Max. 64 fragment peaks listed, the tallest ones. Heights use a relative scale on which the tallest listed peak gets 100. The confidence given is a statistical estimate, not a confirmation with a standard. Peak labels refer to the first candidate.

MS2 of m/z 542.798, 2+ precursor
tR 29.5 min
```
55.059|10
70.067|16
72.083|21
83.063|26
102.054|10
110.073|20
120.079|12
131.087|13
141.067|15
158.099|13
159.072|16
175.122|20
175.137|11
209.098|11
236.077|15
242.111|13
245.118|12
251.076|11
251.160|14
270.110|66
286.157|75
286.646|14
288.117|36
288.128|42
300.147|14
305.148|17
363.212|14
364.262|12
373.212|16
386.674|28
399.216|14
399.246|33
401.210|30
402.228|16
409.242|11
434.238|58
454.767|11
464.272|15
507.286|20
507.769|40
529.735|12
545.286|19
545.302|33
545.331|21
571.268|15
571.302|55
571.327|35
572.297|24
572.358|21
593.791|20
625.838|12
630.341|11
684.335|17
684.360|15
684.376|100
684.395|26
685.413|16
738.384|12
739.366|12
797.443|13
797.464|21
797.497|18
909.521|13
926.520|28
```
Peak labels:
110.073  H immonium
141.067  b2-H2O
175.122  y1
270.110  b3-H2O
286.157  y5^2
288.117  b3
373.212  a4
399.246  y7^2
401.210  b4
434.238  y4
507.286  y9^2
571.302  y5
684.376  y6
797.464  y7
926.520  y8
Leading candidate: ASELLHATSR - 0.99
Modified residues: none | Chemical formula: C45H77N15O16 | Cleavages seen: 7 of 9 | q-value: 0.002 | Residues the ladder does not order: A7-S9

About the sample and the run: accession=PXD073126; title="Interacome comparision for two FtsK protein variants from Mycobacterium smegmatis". Sample: Mycolicibacterium smegmatis MKD8. Sample details: material: cell lysate; genotype: N-terminally truncated FtsK-HaloTag (sFtsK-HT); time: exponential phase (OD600 about 0.8); extract: HaloTag affinity pull-down, on-bead tryptic digest. The peptides result from digestion with trypsin. The instrument was Synapt XS.